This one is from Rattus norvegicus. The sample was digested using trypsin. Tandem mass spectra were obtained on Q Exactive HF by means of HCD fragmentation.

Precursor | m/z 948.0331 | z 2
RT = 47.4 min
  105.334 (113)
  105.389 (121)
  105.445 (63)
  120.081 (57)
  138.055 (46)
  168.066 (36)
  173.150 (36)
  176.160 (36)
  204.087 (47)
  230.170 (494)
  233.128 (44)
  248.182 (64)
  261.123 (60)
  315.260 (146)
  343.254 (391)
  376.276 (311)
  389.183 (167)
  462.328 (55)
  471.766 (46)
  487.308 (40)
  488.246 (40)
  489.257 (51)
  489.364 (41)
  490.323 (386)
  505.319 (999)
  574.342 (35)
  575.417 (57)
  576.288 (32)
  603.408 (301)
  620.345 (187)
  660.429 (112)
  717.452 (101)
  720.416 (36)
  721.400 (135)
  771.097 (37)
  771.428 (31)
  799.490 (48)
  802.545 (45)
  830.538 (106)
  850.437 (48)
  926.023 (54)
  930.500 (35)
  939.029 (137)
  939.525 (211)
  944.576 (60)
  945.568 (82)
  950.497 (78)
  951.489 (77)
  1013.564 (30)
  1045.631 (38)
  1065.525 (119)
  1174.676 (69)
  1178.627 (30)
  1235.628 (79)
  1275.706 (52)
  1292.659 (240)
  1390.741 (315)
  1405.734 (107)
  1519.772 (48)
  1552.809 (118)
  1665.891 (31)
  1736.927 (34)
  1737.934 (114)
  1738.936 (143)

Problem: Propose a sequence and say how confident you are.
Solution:
#1 (tmt)-LFIGGLNTETN(deam)EK(tmt) (0.99)

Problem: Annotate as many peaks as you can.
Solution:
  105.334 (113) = ?
  105.389 (121) = ?
  105.445 (63) = ?
  120.081 (57) = Imm-F
  138.055 (46) = ?
  168.066 (36) = ?
  173.150 (36) = ?
  176.160 (36) = ?
  204.087 (47) = ?
  230.170 (494) = intact tag
  233.128 (44) = ?
  248.182 (64) = ?
  261.123 (60) = ?
  315.260 (146) = a1
  343.254 (391) = b1
  376.276 (311) = y1
  389.183 (167) = ?
  462.328 (55) = a2
  471.766 (46) = ?
  487.308 (40) = y2-H2O
  488.246 (40) = ?
  489.257 (51) = ?
  489.364 (41) = ?
  490.323 (386) = b2
  505.319 (999) = y2
  574.342 (35) = ?
  575.417 (57) = a3
  576.288 (32) = ?
  603.408 (301) = b3
  620.345 (187) = y3
  660.429 (112) = b4
  717.452 (101) = b5
  720.416 (36) = ?
  721.400 (135) = y4
  771.097 (37) = ?
  771.428 (31) = ?
  799.490 (48) = ?
  802.545 (45) = a6
  830.538 (106) = b6
  850.437 (48) = y5
  926.023 (54) = ?
  930.500 (35) = ?
  939.029 (137) = parent-H2O++
  939.525 (211) = parent-NH3++
  944.576 (60) = b7
  945.568 (82) = ?
  950.497 (78) = ?
  951.489 (77) = y6
  1013.564 (30) = ?
  1045.631 (38) = b8
  1065.525 (119) = y7
  1174.676 (69) = b9
  1178.627 (30) = y8
  1235.628 (79) = y9
  1275.706 (52) = b10
  1292.659 (240) = y10
  1390.741 (315) = b11
  1405.734 (107) = y11
  1519.772 (48) = b12
  1552.809 (118) = y12
  1665.891 (31) = ?
  1736.927 (34) = ?
  1737.934 (114) = ?
  1738.936 (143) = ?

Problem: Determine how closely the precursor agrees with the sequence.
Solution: Calc. m/z 948.0299, error +3.3 ppm.

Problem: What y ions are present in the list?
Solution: y1, y2, y3, y4, y5, y6, y7, y8, y9, y10, y11 and y12.

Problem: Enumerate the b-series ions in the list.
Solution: b1, b2, b3, b4, b5, b6, b7, b8, b9, b10, b11 and b12.